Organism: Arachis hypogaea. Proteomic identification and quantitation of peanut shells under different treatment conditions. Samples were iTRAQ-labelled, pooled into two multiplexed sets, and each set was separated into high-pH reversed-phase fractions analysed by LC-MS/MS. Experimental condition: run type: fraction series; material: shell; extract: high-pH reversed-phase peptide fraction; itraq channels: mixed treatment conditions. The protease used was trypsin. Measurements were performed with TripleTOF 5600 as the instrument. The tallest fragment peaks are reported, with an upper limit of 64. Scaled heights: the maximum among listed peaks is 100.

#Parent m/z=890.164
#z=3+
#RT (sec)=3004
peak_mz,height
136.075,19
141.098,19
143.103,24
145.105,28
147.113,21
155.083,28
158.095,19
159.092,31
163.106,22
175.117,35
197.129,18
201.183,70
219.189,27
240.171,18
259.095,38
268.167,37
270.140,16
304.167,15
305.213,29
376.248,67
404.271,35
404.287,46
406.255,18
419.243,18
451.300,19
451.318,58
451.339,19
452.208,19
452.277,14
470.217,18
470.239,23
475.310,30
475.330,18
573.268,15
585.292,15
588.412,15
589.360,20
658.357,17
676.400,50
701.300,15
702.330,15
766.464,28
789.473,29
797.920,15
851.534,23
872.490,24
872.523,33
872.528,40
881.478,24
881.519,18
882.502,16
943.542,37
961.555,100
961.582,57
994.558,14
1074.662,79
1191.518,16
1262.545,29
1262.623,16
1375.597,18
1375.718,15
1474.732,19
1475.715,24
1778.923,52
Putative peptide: [iTRAQ8plex]-AVGGSLTAIPGISDMIDDTVK[iTRAQ8plex] (0.99)
Modified residues: an iTRAQ 8-plex tag on the N-terminus and an iTRAQ 8-plex tag on K21; Molecular formula: C102[13C]14H198N28[15N]2O38S; Monoisotopic mass: 2667.4614 Da; Share of listed intensity explained: 39%; Backbone bonds with an ion: 12 of 20; Stretches of unproven order: P10-M15, D18-V20
Labelled peaks: {"268.167": "internal IPG", "305.213": "whole tag", "376.248": "b1", "451.318": "y1", "475.310": "b2", "589.360": "b4", "676.400": "b5", "766.464": "y4", "789.473": "b6", "797.920": "y12++", "872.523": "b7-H2O", "881.478": "y5", "943.542": "b8-H2O", "961.555": "b8", "994.558": "y6", "1074.662": "b9", "1778.923": "y14"}